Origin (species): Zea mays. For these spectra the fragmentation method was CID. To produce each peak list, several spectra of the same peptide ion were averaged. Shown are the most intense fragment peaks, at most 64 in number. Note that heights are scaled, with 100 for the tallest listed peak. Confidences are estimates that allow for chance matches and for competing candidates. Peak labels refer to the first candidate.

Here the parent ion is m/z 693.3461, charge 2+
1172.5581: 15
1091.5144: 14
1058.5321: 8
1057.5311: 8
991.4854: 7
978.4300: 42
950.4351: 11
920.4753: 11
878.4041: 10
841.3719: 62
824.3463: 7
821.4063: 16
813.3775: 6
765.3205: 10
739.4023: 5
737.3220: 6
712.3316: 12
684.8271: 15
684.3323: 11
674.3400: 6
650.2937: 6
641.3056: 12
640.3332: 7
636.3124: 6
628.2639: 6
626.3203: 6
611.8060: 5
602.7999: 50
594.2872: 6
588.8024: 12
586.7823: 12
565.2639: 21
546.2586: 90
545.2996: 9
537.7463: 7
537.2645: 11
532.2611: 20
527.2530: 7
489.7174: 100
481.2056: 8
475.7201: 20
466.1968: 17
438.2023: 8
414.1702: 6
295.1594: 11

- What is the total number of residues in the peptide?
  Residue count: 11.

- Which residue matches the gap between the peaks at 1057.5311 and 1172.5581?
  The interval measures 115.0270 and matches aspartate (D), residue mass 115.0269.

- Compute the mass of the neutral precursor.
  1384.678 Da, where the mass equals 2 times (m/z − 1.00728).

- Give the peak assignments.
  295.1594 y2; 545.2996 y4; 674.3400 y5; 821.4063 y6; 920.4753 y7; 1057.5311 y8; 1172.5581 y9; 586.7823 y9 2+; 636.3124 y10 2+; 466.1968 b4; 565.2639 b5; 712.3316 b6; 841.3719 b7; 978.4300 b8; 489.7174 b8 2+; 1091.5144 b9; 546.2586 b9 2+; 602.7999 b10 2+; 824.3463 b7-NH3; 481.2056 b8-NH3 2+; 537.7463 b9-NH3 2+; 594.2872 b10-NH3 2+; 438.2023 a4; 537.2645 a5; 813.3775 a7; 950.4351 a8; 684.3323 p-H2O 2+; 684.8271 p-NH3 2+; 414.1702 internal-FEH; 527.2530 internal-FEHL; 1058.5321 y8 iso1

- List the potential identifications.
  NVDHVFEHLLY (99%)

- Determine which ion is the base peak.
  The signal at m/z 489.7174 is annotated b8 2+: the first 8 residues (NVDHVFEH), charge 2+.

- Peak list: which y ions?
  y2, y4, y5, y6, y7, y8, y9 and y10.

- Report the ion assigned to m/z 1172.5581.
  Peak at m/z 1172.5581, assigned y9: the last 9 residues (DHVFEHLLY), charge 1+.

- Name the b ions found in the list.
  b4, b5, b6, b7, b8, b9 and b10.